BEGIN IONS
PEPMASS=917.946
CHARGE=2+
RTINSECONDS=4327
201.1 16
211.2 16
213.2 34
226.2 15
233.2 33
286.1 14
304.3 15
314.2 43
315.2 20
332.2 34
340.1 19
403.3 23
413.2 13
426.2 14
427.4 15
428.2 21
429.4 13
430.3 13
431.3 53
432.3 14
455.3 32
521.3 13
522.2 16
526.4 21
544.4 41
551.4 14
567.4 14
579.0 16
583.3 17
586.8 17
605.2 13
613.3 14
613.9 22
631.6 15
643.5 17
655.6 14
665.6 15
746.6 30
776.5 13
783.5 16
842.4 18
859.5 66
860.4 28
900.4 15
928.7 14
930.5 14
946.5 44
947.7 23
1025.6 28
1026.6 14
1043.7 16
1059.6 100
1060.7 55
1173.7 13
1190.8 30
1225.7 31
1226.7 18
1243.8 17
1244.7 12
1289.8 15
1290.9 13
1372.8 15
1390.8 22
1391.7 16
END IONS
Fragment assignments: 233.2: y2, 776.5: y7, 201.1: b2, 426.2: b5, 655.6: b7, 783.5: b8, 946.5: b9, 1059.6: b10, 1243.8: b12, 1390.8: b13, 427.4: y4-18, 522.2: b6-18, 1225.7: b12-18, 1372.8: b13-18, 947.7: b9+i, 1060.7: b10+i, 1244.7: b12+i, 1391.7: b13+i
Sequences that fit:
#1 AEPGANDQYLPSFVIVD | 0.98
Elemental formula: C83H123N19O28; Calculated monoisotopic mass: 1833.8785 Da; Intensity explained: 33%; Bond coverage: 9 of 16; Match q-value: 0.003; Protein match: Probable 2,3-bisphosphoglycerate-independent phosphoglycerate mutase 2 (PGM2, Q9M9K1); Position in protein: 250-266; Observed mass: 1833.877 Da; Termini: one end was not made by the enzyme

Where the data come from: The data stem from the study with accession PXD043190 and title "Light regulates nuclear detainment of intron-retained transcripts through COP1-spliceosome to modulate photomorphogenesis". Sample source (organism): Arabidopsis thaliana. Conditions of this sample: genotype: DCS4 overexpression (Flag tag); treatment: immunoprecipitation bait DCS4 (Flag tag). Digestion of the proteins employed trypsin. Instrument and fragmentation method: Orbitrap Fusion, HCD. The fragment scans are low resolution (about ±0.5 m/z).